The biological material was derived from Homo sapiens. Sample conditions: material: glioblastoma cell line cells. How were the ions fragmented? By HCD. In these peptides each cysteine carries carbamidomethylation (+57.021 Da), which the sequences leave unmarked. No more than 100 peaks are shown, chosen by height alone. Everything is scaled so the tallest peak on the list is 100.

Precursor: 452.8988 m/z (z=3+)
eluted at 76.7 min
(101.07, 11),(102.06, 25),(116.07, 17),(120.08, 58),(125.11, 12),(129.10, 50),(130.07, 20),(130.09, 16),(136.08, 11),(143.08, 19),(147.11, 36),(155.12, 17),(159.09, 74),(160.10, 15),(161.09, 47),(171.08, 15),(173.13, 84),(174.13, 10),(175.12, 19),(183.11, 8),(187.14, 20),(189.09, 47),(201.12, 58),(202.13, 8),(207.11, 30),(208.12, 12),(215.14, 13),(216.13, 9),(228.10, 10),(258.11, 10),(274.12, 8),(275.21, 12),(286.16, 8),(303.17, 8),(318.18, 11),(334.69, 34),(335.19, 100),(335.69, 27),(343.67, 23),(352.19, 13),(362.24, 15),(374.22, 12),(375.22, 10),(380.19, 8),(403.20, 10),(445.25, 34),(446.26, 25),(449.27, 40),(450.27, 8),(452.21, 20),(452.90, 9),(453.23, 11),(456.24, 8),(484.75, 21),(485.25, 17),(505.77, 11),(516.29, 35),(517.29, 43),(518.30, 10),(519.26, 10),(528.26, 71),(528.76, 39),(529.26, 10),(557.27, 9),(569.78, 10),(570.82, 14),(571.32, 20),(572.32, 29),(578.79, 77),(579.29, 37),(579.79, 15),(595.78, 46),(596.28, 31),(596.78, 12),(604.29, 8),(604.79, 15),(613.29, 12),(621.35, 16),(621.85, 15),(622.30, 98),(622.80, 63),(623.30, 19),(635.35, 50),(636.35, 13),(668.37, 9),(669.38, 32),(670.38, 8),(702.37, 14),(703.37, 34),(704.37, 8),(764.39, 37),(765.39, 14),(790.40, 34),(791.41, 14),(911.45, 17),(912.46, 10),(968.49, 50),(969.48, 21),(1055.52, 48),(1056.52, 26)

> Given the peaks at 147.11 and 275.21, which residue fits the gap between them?
The gap amounts to 128.10; the matching residue is lysine (K) at residue mass 128.09.

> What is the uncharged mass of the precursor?
1355.675 Da, where the mass equals 3 times (m/z − 1.00728).

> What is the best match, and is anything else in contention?
LSTSGFEWSSKK, probability 0.99

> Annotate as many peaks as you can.
imm E 102.06, imm F 120.08, y1-H2O 129.10, y1-NH3 130.09, y1 147.11, imm W 159.09, imm W 13C 160.10, int ST-CO 161.09, int ST-H2O 171.08, a2 173.13, a2 13C 174.13, b2-H2O 183.11, int ST 189.09, b2 201.12, b2 13C 202.13, y4-H2O^2 216.13, int WS 274.12, y2 275.21, y5^2 318.18, y3 362.24, y4 449.27, y4 13C 450.27, precursor^3 452.90, precursor^3 13C 453.23, y7^2 456.24, y8^2 484.75, y8^2 13C 485.25, y9-H2O^2 519.26, y9^2 528.26, y9^2 13C 528.76, y9^2 13C2 529.26, y10-H2O^2 569.78, y10^2 578.79, y10^2 13C 579.29, y10^2 13C2 579.79, y11-H2O^2 613.29, y11^2 622.30, y11^2 13C 622.80, y11^2 13C2 623.30, y5 635.35, y5 13C 636.35, y6 764.39, y6 13C 765.39, y7 911.45, y7 13C 912.46, y8 968.49, y8 13C 969.48, y9 1055.52, y9 13C 1056.52

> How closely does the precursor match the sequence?
Calculated m/z: 452.8980; error: +1.8 ppm.

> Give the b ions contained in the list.
b2.